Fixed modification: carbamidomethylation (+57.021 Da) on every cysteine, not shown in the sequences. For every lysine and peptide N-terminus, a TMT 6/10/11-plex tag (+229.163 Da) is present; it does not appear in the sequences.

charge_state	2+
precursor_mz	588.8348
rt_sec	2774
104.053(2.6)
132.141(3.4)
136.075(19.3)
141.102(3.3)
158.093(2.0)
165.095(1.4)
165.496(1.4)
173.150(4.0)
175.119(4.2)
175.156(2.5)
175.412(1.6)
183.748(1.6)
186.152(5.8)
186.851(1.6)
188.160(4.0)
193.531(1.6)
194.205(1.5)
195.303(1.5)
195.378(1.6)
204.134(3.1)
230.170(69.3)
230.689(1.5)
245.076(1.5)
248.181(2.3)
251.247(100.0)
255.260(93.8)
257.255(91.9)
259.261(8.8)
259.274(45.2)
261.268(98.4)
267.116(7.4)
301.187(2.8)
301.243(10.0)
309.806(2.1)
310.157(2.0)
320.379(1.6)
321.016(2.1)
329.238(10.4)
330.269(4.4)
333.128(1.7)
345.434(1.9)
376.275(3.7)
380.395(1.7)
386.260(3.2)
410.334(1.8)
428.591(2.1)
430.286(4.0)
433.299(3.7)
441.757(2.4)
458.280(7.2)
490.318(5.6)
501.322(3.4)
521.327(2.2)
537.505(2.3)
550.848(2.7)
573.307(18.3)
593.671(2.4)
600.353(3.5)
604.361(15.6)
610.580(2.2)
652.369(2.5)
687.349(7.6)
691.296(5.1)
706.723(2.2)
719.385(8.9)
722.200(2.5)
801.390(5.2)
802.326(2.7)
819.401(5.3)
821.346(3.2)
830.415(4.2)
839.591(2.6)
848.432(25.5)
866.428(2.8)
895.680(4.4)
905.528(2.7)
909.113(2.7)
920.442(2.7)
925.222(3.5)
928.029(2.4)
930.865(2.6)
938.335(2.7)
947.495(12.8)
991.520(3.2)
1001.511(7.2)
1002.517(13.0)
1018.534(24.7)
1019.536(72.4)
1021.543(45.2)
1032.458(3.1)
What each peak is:
m/z 230.170: intact tag
m/z 301.243: a1
m/z 329.238: b1
m/z 376.275: y1
m/z 430.286: a2
m/z 433.299: y2
m/z 458.280: b2
m/z 490.318: y3
m/z 573.307: b3
m/z 604.361: y4
m/z 687.349: b4
m/z 719.385: y5
m/z 801.390: b6
m/z 830.415: y6-H2O
m/z 848.432: y6
Potential peptides:
1) VEDNGGK (0.90)
Modified residues: only the fixed ones
Molecular formula: C44[13C]8H87N11[15N]2O17
Theoretical neutral mass: 1175.6552 Da
Precursor mass error: -0.1 ppm
Backbone bonds with an ion: 6 of 6
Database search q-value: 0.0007

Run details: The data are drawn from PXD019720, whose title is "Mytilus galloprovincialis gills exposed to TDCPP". Organism: Mytilus galloprovincialis. Conditions of this sample: run type: fraction series; material: gills; mixed conditions: control, solvent control (acetone) and TDCPP 10 µg/L at 7 and 28 days; extract: high pH reversed-phase peptide fraction; fraction: fraction 1. Digest: trypsin. Mass spectrometer used: LTQ Orbitrap Elite.